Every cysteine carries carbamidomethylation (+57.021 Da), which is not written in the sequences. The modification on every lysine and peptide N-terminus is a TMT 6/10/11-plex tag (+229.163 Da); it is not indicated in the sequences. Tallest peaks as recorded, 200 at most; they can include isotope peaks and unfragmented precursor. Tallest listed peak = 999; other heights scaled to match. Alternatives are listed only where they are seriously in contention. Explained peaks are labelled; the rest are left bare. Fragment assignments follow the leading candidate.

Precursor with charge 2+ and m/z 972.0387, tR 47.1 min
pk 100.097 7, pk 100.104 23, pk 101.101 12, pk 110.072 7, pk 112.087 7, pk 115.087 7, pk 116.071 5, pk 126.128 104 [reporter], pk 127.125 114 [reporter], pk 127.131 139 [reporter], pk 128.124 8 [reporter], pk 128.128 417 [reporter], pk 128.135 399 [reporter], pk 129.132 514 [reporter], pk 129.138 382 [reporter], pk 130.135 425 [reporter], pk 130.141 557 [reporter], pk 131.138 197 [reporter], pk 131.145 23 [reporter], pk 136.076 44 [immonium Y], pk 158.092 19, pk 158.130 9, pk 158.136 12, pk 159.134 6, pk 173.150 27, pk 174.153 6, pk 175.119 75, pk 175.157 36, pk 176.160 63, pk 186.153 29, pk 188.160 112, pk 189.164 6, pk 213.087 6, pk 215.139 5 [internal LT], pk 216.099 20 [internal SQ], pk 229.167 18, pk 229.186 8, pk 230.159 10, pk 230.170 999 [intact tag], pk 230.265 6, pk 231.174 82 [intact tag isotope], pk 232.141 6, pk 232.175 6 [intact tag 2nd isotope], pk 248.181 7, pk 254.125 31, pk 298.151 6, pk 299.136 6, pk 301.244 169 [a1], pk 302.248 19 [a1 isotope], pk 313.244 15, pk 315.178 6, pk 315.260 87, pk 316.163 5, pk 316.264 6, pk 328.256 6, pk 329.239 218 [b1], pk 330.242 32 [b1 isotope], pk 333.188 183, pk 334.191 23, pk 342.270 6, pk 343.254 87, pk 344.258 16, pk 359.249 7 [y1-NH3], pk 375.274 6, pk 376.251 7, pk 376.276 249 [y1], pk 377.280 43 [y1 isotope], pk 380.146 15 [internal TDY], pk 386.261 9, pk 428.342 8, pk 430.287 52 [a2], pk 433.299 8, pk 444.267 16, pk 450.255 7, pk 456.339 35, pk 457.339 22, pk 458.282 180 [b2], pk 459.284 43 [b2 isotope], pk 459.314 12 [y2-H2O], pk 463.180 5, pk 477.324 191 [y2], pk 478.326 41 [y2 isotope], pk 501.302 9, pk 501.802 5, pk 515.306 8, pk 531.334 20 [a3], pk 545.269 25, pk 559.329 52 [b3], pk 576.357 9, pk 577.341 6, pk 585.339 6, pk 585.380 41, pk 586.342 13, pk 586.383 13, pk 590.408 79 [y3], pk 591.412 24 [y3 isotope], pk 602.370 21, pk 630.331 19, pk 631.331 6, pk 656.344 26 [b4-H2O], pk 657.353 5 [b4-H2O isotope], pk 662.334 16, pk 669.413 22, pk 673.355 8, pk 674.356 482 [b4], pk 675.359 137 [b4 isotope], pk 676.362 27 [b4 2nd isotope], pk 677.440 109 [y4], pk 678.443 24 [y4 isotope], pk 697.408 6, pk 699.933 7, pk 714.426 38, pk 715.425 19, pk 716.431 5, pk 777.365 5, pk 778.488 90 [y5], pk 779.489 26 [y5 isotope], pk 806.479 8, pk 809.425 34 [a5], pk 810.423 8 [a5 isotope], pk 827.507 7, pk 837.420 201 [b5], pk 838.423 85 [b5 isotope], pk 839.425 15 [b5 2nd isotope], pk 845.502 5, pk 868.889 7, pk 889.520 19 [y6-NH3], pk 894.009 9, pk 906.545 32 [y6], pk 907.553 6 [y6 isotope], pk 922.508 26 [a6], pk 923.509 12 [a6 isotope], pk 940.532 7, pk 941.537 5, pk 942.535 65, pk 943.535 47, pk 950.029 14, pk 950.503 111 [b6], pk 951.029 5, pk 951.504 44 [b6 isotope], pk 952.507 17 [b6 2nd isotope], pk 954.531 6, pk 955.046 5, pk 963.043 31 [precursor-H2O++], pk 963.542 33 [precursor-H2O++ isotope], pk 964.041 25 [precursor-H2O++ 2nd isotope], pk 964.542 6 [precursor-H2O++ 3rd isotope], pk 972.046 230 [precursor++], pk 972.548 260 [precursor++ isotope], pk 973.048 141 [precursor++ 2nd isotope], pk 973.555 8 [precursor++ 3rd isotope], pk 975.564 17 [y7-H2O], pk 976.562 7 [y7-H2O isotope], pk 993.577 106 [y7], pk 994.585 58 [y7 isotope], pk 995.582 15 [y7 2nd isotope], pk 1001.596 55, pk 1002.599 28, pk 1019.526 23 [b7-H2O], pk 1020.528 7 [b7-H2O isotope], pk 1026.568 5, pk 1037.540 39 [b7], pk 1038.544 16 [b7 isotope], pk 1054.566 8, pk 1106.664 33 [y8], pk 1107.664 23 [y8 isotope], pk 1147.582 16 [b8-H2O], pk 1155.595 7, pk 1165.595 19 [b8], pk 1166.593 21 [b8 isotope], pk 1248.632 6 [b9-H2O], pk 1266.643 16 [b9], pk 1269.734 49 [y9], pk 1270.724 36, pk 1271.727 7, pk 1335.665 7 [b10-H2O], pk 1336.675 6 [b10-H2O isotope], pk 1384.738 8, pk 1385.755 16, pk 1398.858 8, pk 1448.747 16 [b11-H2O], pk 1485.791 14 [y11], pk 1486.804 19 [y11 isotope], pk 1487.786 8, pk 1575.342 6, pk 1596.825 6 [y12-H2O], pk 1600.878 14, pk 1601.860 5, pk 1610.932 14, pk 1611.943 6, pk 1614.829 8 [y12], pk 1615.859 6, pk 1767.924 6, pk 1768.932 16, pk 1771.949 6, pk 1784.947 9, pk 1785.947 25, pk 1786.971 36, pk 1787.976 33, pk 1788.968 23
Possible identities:
1. VETDYISQTSLTK - 0.99
Chemical formula: C80[13C]8H145N17[15N]2O29
Precursor mass error: -1.9 ppm
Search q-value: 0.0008
Protein: Macrophage-expressed gene 1 protein (Mpeg1, A1L314)
Position in protein: 252-264
Organism: Mus musculus

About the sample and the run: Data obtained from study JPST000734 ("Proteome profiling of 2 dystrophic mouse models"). This sample is of Mus musculus origin. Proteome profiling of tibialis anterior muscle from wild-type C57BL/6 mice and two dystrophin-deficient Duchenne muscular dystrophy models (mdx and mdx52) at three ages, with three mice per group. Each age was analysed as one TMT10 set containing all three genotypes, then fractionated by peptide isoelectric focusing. Conditions of this sample: strain: C57BL/6 background; material: tibialis anterior muscle; health: mixed: healthy and Duchenne muscular dystrophy models; time: 16 weeks of age; multiplexed genotypes: wild type, mdx, mdx52 (3 mice each); fraction: IEF fraction 36. The peptides come from proteins digested with trypsin. Mass spectrometer Q Exactive, fragmentation HCD.